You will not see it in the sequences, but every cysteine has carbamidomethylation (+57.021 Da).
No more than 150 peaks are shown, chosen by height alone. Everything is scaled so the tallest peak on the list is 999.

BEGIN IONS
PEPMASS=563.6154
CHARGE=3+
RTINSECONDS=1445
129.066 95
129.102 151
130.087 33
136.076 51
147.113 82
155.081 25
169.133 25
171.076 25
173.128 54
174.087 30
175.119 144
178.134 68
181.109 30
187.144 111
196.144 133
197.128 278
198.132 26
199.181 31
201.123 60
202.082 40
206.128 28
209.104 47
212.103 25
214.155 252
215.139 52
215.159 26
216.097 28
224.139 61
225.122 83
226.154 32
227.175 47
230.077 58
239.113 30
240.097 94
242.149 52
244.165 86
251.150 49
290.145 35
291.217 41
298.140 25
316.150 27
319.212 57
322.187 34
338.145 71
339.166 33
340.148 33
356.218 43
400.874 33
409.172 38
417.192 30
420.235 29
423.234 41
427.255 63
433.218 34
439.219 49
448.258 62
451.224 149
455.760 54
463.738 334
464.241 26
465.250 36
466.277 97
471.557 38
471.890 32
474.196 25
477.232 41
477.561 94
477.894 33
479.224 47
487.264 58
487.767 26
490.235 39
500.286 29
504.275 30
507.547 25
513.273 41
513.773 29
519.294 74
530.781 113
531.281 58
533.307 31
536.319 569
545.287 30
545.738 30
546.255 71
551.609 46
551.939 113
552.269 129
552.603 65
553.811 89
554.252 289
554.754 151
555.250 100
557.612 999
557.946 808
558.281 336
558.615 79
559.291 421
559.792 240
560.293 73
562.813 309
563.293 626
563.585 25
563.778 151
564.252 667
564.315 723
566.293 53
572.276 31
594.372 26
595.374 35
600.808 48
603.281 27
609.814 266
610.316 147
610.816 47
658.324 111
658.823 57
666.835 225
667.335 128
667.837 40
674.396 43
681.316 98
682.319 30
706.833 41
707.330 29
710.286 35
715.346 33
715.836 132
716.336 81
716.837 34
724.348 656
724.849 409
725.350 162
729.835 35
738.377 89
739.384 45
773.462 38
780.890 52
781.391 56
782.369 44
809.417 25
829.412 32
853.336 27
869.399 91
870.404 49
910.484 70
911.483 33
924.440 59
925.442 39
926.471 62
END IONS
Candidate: QIDNTGSSTYRPPPR
Match probability: 99%
Modified residues: none
Molecular formula: C71H113N23O25
Error: -2.0 ppm
Cleavages seen: 9 of 14
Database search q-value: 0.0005
Protein match: Palmitoyltransferase ZDHHC18 (ZDHHC18, Q9NUE0)
Location: 164-178
Neutral mass: 1687.824 Da
Order taken from the database: S8-R11
Identified fragments: 557.612 prec-H2O+++, 557.946 prec-H2O+++ isotope, 724.348 y(13)++, 559.291 y(10)++, 724.849 y(13)++ isotope, 558.281 prec-H2O+++ 2nd isotope, 554.252 b(5)-H2O, 609.814 y(11)++, 214.155 a(2), 559.792 y(10)++ isotope, 666.835 y(12)++, 725.350 y(13)++ 2nd isotope, 610.316 y(11)++ isotope, 175.119 y(1), 715.836 y(13)-NH3++, 667.335 y(12)++ isotope, 530.781 y(9)++, 658.324 y(12)-NH3++, 555.250 b(5)-H2O isotope, 466.277 y(4), 225.122 b(2)-NH3, 716.336 y(13)-NH3++ isotope, 558.615 prec-H2O+++ 3rd isotope, 560.293 y(10)++ 2nd isotope, 224.139 b(2)-H2O, 230.077 internal-DN, 531.281 y(9)++ isotope, 487.264 y(8)++, 658.823 y(12)-NH3++ isotope, 781.391 y(14)++ isotope, 780.890 y(14)++, 242.149 b(2), 136.076 imm Y, 600.808 y(11)-H2O++, 610.816 y(11)++ 2nd isotope, 667.837 y(12)++ 2nd isotope, 202.082 internal-DN-CO, 716.837 y(13)-NH3++ 2nd isotope, 340.148 b(3)-NH3, 715.346 y(13)-H2O++, 339.166 b(3)-H2O, 216.097 internal-NT, 603.281 b(11)-H2O++, 487.767 y(8)++ isotope, 215.159 a(2) isotope

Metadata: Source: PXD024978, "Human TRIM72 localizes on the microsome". Taxonomy: Homo sapiens. Experimental condition: strain: HEK293T; material: TRIM72-bound microvesicle fraction (size exclusion chromatography); genotype: overexpression of 2xStrep-tagged human TRIM72; time: 48 h after transfection; extract: streptactin affinity purification and size exclusion fraction, FASP digest. Digested with trypsin. The instrument in this experiment was Q Exactive; ions were fragmented by HCD.